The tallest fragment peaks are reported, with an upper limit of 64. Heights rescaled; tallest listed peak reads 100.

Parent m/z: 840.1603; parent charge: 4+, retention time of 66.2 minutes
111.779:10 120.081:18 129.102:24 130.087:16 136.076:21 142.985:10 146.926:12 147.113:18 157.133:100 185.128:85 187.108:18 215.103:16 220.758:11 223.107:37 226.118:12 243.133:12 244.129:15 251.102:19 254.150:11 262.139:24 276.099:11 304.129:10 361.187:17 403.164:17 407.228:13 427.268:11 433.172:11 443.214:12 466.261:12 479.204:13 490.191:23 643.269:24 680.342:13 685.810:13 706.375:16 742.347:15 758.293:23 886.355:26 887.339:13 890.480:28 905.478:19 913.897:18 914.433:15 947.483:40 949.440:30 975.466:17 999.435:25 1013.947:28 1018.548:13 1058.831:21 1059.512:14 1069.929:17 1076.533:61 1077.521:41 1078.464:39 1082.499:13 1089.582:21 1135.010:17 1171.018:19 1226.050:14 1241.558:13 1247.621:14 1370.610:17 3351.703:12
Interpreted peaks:
* 157.133 = a2
* 185.128 = b2
* 1078.464 = y17 2+
* 223.107 = int. SY-CO
* 949.440 = y15 2+
* 1013.947 = y16 2+
* 890.480 = b8
* 886.355 = y6
* 999.435 = y7
* 262.139 = y2
* 129.102 = y1-H2O
* 643.269 = y4
* 758.293 = y5
* 136.076 = Y immonium
* 1089.582 = b10
* 251.102 = int. SY
* 147.113 = y1
* 913.897 = y14 2+
* 1135.010 = y18 2+
* 1370.610 = y10
* 130.087 = y1-NH3
* 742.347 = y11 2+
* 244.129 = y2-H2O
* 1226.050 = y20-NH3 2+
* 1241.558 = y9
* 685.810 = y10 2+
* 1018.548 = b9
* 243.133 = int. LE
* 443.214 = int. ALEE
* 254.150 = b3-H2O
Peptide call: LASYLDKVQALEEANNDLENKIQDW[Dioxidation]YDK [fairly high]
PTMs: dioxidation on W25
Molecular formula: C147H225N37O53
Error: +2.2 ppm
Bonds covered: 17 of 27
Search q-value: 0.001
Protein's organism: Homo sapiens
Observed mass: 3356.612 Da

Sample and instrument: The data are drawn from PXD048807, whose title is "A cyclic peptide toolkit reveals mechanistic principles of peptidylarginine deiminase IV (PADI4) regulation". Organism: Mus musculus. Experimental condition: strain: E14 mouse embryonic stem cells; material: cell lysate; genotype: stable expression of human PADI4; extract: cyclic peptide pull-down. The proteins had been digested by trypsin. Measured on Q Exactive (HCD).